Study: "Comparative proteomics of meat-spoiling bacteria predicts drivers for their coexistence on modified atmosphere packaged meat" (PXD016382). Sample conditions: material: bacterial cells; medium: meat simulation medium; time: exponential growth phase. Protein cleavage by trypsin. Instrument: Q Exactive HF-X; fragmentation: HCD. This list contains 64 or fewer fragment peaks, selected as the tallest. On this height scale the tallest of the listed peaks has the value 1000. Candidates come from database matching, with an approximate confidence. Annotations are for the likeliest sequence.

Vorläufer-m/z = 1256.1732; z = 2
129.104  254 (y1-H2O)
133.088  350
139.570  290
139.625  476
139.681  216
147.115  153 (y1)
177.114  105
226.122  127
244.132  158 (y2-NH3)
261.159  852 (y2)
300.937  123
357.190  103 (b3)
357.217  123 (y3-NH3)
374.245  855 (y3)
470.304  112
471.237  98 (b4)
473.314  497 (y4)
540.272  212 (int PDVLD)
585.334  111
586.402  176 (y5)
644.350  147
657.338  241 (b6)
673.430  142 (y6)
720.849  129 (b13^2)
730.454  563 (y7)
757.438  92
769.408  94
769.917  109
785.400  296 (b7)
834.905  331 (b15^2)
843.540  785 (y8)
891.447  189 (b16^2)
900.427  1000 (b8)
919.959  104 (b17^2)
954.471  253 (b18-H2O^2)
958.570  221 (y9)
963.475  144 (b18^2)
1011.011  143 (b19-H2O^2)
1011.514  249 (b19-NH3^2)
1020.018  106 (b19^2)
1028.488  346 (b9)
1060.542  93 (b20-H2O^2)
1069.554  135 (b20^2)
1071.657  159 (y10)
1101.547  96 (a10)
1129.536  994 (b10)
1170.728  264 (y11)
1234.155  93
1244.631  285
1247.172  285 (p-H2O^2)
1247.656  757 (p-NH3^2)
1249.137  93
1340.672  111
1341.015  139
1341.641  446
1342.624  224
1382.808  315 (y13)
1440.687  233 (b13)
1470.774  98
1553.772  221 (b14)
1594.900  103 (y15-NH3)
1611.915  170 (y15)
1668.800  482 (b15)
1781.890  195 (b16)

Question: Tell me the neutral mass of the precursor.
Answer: 2510.332 Da = 2 × (m/z − 1.00728).

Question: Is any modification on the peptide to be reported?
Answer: No reportable modification.

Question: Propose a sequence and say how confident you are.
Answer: RAENSVQDQTPDVLDIGSLVINK, probability 99%

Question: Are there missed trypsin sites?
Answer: It contains 1, located after R1.

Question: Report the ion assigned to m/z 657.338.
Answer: At m/z 657.338: b6, corresponding to the first 6 residues (RAENSV), charge 1+.

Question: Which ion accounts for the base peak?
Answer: m/z 900.427 is due to b8, that is, the first 8 residues (RAENSVQD), charge 1+.

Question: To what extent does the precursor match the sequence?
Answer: Calculation gives m/z 1256.1561, hence an error of +13.6 ppm.